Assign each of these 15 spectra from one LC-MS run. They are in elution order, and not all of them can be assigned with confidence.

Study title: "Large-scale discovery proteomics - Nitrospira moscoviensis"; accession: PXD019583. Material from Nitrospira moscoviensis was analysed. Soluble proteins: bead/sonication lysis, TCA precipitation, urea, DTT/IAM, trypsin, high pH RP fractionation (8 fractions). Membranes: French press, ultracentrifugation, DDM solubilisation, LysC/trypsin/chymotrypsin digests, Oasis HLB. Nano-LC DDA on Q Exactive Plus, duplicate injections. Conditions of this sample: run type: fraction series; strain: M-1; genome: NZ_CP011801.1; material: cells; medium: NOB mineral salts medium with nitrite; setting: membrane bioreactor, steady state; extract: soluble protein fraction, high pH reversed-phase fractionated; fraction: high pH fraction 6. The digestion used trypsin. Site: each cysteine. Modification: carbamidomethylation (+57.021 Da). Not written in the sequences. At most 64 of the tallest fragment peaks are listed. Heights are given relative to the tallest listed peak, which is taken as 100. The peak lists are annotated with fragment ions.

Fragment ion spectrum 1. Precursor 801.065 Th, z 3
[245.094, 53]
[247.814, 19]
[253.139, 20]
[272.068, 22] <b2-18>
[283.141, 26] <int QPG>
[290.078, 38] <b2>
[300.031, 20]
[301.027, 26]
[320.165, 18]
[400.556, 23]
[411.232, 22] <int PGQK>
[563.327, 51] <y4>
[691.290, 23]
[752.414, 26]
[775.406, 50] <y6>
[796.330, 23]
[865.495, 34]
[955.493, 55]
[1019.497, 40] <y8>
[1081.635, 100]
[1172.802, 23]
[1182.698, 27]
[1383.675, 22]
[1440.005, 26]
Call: ECVQPGQKPMLIPM[+15.9949]PDYRPK as its M+1 isotope
Match confidence: 60%
Measured neutral mass: 2400.173 Da (M+1 peak)

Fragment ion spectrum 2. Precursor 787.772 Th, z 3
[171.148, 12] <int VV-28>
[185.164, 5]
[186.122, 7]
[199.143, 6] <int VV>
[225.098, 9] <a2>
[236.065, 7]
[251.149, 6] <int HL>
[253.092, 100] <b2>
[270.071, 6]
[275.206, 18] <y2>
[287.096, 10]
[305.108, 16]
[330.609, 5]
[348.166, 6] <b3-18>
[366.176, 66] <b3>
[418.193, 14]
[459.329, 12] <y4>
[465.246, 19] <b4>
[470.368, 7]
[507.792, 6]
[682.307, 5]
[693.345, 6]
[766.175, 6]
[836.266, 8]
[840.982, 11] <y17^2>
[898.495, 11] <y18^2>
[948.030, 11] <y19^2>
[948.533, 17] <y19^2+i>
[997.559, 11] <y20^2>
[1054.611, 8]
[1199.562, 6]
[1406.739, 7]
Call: DHLVVDTGGGAILRPANVDALKK as its M+2 isotope
Match confidence: 90%
Formula: C103H175N31O32
Species: Nitrospira moscoviensis
Measured neutral mass: 2360.294 Da (M+2 peak)
Order taken from the database: D1-H2, T7-D19, A20-L21

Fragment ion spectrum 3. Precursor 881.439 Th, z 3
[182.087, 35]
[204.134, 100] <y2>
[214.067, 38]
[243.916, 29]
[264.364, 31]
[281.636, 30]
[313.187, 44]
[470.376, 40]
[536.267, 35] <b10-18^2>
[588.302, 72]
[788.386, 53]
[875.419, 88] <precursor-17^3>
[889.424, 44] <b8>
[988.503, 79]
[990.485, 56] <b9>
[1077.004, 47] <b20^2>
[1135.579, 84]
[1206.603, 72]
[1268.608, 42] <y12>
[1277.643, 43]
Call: RILGSCMATVGQVGNLDHENVSVGK as its M+1 isotope
Match confidence: 60%
Measured neutral mass: 2641.295 Da (M+1 peak)

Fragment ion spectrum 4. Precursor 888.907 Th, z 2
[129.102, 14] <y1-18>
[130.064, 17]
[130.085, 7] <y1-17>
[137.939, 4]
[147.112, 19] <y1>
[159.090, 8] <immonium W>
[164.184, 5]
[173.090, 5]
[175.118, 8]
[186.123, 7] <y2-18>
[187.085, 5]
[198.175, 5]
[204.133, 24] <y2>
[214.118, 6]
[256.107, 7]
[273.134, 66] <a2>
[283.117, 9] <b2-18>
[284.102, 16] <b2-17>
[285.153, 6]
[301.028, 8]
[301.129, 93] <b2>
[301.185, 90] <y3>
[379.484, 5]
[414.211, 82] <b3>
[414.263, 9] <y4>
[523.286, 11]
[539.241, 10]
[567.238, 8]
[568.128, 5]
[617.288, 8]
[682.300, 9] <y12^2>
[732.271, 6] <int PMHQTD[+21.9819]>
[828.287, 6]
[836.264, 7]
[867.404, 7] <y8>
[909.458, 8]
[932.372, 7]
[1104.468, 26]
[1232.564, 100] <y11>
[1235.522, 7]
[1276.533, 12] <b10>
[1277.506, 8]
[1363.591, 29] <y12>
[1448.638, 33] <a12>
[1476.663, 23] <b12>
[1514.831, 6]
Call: NWLMPMHQTDSLPGK plus a sodium ion in place of a proton (+21.982 Da), site not determined
Match confidence: 90%
Measured neutral mass: 1775.799 Da

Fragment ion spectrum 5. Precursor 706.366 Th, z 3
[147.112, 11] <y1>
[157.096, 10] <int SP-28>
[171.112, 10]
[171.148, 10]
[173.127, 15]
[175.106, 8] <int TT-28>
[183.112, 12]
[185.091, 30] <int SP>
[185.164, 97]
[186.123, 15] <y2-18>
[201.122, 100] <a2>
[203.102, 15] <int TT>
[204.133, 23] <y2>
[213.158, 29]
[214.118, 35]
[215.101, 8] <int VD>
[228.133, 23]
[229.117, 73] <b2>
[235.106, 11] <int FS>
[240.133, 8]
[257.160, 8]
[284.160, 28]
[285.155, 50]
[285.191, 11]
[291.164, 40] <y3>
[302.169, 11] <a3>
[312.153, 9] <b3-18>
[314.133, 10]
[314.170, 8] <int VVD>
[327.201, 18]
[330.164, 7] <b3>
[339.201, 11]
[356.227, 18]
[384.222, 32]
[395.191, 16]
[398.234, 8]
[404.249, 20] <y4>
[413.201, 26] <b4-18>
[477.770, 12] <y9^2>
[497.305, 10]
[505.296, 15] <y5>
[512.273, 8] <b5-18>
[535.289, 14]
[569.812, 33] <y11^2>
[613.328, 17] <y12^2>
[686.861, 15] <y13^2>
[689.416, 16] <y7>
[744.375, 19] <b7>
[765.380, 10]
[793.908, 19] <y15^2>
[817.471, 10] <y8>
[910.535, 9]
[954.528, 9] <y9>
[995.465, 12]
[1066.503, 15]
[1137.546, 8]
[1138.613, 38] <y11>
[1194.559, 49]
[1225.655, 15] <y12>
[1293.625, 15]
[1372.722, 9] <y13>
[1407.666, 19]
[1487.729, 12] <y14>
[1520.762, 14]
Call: VETTVVDFSPSHQALTLSGK as its M+1 isotope
Match confidence: 99%
Formula: C93H150N24O32
Species: Nitrospira moscoviensis
Measured neutral mass: 2116.076 Da (M+1 peak)
Order taken from the database: V1-E2, T4-V5, P10-S11, A14-L15

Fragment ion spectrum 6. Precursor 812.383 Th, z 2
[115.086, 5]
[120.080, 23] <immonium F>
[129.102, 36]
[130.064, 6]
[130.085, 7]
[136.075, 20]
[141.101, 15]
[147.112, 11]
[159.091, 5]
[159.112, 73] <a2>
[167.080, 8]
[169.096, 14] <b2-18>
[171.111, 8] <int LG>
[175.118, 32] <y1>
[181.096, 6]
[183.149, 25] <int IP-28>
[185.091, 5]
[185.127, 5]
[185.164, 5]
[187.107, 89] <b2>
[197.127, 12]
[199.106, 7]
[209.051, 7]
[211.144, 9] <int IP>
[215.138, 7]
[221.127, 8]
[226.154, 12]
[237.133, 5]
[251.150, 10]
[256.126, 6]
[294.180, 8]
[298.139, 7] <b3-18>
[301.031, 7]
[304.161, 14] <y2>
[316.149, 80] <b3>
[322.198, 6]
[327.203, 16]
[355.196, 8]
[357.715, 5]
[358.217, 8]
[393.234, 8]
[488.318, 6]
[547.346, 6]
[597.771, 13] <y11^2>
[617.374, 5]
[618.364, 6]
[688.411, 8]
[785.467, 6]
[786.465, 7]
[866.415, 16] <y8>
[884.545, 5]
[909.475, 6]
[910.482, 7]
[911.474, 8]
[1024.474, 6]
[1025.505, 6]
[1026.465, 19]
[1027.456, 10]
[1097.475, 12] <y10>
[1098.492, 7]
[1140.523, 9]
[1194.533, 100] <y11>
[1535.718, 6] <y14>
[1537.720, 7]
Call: SVEIPACGGFMLGER as its M+1 isotope
Match confidence: 99%
Formula: C69H111N19O22S2
Species: Nitrospira moscoviensis
Measured neutral mass: 1622.751 Da (M+1 peak)
Order taken from the database: A6-C7, G8-G13

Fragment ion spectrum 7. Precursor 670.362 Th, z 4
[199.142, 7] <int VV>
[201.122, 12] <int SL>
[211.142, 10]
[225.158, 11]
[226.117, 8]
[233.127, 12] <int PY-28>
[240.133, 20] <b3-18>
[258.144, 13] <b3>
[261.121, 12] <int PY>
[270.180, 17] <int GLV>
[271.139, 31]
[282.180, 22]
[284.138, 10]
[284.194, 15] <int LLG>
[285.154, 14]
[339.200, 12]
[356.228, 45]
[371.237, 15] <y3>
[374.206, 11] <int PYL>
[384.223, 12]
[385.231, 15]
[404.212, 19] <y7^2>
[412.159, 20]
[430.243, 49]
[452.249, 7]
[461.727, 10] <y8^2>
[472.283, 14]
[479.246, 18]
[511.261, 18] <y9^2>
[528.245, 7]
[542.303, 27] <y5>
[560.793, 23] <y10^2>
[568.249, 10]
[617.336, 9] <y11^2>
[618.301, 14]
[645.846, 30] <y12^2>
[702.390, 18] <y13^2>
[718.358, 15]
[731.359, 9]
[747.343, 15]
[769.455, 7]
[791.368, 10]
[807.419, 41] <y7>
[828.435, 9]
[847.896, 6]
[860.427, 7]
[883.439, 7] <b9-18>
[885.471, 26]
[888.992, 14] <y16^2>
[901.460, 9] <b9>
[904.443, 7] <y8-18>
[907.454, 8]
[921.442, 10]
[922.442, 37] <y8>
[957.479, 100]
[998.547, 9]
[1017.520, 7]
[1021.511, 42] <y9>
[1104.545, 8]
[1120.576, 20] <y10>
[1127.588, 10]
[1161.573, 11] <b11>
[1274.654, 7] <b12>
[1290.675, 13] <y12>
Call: AVSLTGDKEPYLLGLVVDHQGNPVR as its M+1 isotope
Match confidence: 99%
Formula: C119H193N33O37
Species: Nitrospira moscoviensis
Measured neutral mass: 2677.419 Da (M+1 peak)
Order taken from the database: A1-S3, L4-E9, P10-Y11, H19-Q20, G21-N22, P23-R25

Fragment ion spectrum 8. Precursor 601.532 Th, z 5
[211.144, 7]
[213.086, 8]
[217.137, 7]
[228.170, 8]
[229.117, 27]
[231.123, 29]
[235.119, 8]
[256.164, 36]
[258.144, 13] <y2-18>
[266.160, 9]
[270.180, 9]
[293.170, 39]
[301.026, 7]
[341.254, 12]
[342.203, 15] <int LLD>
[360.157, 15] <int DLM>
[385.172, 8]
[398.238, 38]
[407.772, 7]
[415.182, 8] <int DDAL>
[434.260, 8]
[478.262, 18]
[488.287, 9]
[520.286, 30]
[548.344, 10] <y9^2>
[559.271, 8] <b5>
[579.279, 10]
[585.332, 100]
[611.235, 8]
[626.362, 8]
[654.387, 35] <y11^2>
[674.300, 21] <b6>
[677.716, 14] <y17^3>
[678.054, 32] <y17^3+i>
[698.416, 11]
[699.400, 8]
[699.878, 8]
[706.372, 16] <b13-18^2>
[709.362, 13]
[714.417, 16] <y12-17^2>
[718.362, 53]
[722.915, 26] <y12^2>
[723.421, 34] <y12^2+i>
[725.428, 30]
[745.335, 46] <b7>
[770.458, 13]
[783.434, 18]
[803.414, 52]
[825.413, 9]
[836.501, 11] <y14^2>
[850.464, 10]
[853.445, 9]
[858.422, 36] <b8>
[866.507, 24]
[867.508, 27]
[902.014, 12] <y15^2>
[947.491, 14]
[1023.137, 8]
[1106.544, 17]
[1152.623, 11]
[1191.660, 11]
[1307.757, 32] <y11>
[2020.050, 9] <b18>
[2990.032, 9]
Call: KDLSDDALLDLMVKHPDLIQRPIVEK as its M+2 isotope
Match confidence: 90%
Formula: C133H225N35O41S
Species: Nitrospira moscoviensis
Measured neutral mass: 3002.624 Da (M+2 peak)
Order taken from the database: K1-D5, D10-L11, V13-K14, P16-D17, I19-K26

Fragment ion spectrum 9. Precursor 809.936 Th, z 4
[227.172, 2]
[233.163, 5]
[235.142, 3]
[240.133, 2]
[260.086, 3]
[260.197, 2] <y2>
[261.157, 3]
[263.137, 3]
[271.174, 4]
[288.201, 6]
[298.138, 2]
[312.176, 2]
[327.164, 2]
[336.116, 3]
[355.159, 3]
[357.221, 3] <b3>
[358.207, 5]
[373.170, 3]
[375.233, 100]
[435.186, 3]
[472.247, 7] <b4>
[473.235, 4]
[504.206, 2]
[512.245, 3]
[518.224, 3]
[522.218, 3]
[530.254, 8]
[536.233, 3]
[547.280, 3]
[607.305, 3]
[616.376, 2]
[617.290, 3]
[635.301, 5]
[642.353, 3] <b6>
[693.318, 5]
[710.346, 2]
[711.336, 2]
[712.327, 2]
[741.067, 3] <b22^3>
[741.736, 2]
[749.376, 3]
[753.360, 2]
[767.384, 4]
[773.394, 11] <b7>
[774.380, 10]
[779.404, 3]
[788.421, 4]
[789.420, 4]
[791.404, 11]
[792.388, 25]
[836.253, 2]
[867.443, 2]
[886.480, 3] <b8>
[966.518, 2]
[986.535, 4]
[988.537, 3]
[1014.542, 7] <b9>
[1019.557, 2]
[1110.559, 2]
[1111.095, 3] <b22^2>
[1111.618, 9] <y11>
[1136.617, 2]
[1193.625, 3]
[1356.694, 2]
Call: RTVDIGMLQPPAAASTDGTLKPGDLAEGIVLK as its M+2 isotope
Match confidence: 90%
Formula: C141H240N38O46S
Species: Nitrospira moscoviensis
Measured neutral mass: 3235.715 Da (M+2 peak)
Order taken from the database: R1-V3, I5-G6, P10-K21, G23-V30, L31-K32

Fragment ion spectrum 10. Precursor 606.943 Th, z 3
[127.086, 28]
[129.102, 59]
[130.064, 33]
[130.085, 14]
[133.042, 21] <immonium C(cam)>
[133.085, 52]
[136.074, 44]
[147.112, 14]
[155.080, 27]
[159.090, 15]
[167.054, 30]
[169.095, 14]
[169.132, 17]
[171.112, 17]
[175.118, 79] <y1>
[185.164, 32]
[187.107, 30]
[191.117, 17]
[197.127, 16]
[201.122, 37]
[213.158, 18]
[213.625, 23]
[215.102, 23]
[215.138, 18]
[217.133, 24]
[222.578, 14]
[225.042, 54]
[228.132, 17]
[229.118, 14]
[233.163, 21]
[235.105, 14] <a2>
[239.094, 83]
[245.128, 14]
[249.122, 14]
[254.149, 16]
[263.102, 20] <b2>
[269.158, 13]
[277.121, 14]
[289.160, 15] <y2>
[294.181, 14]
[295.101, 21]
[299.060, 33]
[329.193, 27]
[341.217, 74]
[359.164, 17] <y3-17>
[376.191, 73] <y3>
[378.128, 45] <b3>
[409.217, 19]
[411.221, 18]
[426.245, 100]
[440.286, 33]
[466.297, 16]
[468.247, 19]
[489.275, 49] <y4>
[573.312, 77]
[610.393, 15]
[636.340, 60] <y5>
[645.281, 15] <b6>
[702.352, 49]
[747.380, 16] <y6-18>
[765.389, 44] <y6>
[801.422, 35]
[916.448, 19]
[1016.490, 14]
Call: FDDIGPFTCEFISNR as its M+1 isotope
Match confidence: 99%
Formula: C81H116N20O26S
Species: Nitrospira moscoviensis
Measured neutral mass: 1817.807 Da (M+1 peak)
Order taken from the database: F1-D2, I4-P6, F7-C9

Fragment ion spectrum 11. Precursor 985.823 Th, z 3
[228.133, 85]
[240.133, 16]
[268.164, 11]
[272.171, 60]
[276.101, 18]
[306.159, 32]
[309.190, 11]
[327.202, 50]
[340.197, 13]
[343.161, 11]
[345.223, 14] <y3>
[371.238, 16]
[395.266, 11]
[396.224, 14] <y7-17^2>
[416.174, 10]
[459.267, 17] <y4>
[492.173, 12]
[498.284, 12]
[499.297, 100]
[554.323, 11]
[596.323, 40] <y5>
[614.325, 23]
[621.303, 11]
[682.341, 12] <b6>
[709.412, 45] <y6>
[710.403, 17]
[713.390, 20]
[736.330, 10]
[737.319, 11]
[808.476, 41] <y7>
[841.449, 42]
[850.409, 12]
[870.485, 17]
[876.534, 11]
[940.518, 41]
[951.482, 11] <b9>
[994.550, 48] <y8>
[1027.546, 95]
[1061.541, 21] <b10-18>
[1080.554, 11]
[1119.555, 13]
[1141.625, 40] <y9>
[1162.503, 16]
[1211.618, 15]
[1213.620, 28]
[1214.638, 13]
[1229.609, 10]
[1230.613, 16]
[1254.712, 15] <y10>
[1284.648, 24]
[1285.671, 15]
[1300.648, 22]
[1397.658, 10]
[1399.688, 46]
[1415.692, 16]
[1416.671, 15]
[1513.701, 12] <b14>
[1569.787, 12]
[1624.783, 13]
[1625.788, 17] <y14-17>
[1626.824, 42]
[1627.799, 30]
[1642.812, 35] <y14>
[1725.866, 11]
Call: APDLREPATQTMSDGELFWVIHNGIR as its M+2 isotope
Match confidence: 90%
Formula: C130H201N37O40S
Species: Nitrospira moscoviensis
Measured neutral mass: 2954.447 Da (M+2 peak)
Order taken from the database: A1-E6, P7-T9, Q10-M12, S13-D14, G15-E16, G24-R26

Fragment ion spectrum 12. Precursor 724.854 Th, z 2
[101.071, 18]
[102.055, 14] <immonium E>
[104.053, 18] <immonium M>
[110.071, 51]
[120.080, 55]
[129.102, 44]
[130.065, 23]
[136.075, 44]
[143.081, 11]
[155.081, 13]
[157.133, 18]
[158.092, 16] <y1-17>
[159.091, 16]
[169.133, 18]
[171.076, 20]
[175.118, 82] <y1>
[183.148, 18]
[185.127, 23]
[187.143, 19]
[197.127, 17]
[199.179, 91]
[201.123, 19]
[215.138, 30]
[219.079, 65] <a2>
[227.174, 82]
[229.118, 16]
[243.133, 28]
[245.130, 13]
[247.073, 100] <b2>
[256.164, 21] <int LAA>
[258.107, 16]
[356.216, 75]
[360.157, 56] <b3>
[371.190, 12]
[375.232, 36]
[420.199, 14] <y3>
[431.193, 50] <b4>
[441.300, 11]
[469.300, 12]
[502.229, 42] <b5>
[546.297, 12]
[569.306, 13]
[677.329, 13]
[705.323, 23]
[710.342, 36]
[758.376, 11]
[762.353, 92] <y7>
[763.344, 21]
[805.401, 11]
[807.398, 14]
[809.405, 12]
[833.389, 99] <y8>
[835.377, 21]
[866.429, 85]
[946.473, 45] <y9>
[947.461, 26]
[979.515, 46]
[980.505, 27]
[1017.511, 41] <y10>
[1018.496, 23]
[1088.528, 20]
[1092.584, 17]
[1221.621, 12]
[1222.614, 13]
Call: DMLAAIAGGVENMR as its M+1 isotope
Match confidence: 99%
Formula: C59H102N18O20S2
Species: Nitrospira moscoviensis
Measured neutral mass: 1447.693 Da (M+1 peak)
Order taken from the database: D1-M2, G8-E11, N12-M13

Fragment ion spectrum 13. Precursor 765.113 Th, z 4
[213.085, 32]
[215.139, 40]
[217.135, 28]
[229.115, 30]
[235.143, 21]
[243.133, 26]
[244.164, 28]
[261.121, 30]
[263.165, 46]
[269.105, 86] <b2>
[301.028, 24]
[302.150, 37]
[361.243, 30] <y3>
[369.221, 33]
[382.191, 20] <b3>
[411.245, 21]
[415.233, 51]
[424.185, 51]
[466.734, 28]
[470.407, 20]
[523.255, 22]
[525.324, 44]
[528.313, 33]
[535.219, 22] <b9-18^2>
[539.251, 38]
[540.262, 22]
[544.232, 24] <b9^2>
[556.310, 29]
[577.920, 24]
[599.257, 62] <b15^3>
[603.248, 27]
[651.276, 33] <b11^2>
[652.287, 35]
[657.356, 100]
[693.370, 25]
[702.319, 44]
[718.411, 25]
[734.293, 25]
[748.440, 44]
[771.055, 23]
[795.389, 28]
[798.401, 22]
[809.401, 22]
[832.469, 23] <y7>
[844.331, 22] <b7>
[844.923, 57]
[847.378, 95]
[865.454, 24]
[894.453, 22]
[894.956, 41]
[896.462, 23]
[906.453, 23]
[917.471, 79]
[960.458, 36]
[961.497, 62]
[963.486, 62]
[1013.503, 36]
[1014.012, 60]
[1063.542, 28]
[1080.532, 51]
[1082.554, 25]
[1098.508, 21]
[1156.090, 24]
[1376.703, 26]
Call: HMLEDM[+15.9949]AKDVDEHIDWIETQLETIK as its M+2 isotope
Match confidence: 80%
Measured neutral mass: 3056.423 Da (M+2 peak)

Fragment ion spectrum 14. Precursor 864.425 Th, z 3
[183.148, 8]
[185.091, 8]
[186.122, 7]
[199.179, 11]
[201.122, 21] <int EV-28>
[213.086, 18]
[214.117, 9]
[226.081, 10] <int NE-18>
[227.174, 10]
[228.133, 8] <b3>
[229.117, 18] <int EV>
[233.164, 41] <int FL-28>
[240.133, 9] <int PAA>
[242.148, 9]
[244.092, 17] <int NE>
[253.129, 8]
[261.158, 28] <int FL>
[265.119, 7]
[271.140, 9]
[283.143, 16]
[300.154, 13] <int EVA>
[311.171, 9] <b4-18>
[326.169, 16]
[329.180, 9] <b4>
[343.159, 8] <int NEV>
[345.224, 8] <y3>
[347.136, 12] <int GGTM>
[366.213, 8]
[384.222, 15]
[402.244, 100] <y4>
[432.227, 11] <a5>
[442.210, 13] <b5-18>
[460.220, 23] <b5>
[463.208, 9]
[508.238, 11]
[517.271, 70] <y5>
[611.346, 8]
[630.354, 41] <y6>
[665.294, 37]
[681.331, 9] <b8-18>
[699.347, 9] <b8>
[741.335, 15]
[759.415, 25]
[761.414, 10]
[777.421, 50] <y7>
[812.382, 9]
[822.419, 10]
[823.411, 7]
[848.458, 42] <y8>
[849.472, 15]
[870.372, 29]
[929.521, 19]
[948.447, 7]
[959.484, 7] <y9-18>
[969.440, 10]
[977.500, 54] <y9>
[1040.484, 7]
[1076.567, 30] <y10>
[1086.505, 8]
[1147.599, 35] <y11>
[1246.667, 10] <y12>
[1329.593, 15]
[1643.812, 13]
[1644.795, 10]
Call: IGGTMPAAM[+15.9949]NAANEVAVEAFLN[+0.9840]GGIR
Match confidence: 99%
Formula: C110H179N31O37S2
Species: Nitrospira moscoviensis
Measured neutral mass: 2590.253 Da
Order taken from the database: I1-G3, P6-A8, M9-E14, G24-R26

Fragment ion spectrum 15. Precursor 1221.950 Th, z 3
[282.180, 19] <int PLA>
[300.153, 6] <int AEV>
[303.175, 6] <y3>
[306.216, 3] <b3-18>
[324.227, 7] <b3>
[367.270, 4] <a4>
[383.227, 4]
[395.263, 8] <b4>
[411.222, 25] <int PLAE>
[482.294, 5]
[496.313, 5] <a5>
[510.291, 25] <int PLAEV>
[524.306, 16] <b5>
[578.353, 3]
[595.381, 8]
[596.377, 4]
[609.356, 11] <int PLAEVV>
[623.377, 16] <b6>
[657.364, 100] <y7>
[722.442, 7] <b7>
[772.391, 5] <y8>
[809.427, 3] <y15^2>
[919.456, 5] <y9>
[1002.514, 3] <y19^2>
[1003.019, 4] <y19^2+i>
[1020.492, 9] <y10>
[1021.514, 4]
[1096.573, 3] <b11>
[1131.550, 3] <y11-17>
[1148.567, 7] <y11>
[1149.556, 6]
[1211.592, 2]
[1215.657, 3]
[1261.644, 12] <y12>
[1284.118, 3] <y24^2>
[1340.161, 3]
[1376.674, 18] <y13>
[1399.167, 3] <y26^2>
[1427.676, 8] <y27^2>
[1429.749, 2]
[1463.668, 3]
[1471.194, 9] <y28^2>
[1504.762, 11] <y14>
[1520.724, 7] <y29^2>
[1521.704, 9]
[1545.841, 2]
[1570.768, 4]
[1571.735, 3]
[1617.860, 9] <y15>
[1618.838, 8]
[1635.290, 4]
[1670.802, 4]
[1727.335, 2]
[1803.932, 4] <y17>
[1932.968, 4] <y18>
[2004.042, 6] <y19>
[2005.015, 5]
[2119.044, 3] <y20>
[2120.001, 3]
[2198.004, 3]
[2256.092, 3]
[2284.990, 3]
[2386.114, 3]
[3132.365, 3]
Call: IPLAEVVSGTEFTEADAESVLKDIQTFDPTGVGAR as its M+1 isotope
Match confidence: 99%
Formula: C161H256N40O57
Species: Nitrospira moscoviensis
Measured neutral mass: 3662.828 Da (M+1 peak)
Order taken from the database: I1-L3, T10-E11, F12-A15, S19-V20, P29-V32, G33-R35